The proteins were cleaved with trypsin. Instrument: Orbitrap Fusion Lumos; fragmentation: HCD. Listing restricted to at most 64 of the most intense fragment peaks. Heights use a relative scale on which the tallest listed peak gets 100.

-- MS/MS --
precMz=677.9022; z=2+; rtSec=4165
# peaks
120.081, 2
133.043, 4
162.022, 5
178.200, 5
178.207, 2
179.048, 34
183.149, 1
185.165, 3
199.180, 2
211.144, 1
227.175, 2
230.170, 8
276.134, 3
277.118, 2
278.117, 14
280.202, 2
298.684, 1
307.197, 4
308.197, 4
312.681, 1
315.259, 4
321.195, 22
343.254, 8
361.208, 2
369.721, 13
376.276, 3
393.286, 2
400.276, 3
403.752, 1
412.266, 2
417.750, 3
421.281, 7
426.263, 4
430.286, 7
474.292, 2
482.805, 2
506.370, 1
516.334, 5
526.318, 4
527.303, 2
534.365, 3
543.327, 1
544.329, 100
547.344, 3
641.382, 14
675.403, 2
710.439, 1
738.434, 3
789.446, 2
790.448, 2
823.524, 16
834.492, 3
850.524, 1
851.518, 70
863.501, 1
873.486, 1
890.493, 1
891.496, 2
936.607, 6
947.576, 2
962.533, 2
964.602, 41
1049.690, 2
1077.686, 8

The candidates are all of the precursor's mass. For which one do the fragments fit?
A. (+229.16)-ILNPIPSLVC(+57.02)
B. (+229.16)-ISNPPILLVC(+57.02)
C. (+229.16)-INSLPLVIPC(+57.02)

Answer: B
Matched b and y ions by option: 5 for A, 10 for B and 3 for C.

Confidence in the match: very high
Annotation: 179.048: y1; 278.117: y2; 343.254: b1; 430.286: b2; 544.329: b3; 641.382: b4; 738.434: b5; 851.518: b6; 964.602: b7; 1077.686: b8; 526.318: b3-H2O; 527.303: b3-NH3; 834.492: b6-NH3; 947.576: b7-NH3; 315.259: a1; 516.334: a3; 710.439: a5; 823.524: a6; 936.607: a7; 1049.690: a8; 183.149: internal-PI-CO; 199.180: internal-IL-CO; 211.144: internal-PI; 227.175: internal-IL; 308.197: internal-PPI; 421.281: internal-PPIL; 534.365: internal-PPILL; 133.043: imm. C(cam); 230.170: tag ion